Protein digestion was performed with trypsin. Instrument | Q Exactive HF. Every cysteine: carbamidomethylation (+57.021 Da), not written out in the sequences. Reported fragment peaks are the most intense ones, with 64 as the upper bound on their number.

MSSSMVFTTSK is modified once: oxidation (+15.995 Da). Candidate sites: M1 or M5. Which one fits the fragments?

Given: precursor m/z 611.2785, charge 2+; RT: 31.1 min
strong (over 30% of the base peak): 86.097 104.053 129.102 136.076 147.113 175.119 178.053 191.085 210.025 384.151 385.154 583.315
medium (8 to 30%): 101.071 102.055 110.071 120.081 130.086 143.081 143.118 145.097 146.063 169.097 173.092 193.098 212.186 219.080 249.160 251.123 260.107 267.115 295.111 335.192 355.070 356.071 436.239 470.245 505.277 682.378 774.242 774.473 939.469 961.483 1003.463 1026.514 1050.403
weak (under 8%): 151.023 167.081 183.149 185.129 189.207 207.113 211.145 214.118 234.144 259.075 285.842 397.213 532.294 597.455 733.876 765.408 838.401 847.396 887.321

Site: M5. Peptide: MSSSM(+15.99)VFTTSK. Placement on M5 fits b2 at 219.080 and y9 at 1003.463; placement on M1 does not.

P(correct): 99%
What each peak is:
immonium M: 104.053
immonium F: 120.081
y1-H2O: 129.102
y1-NH3: 130.086
y1: 147.113
a2: 191.085
b2: 219.080
y2: 234.144
y3: 335.192
y4: 436.239
y5: 583.315
y6: 682.378
y9: 1003.463
y10-CH4SO: 1026.514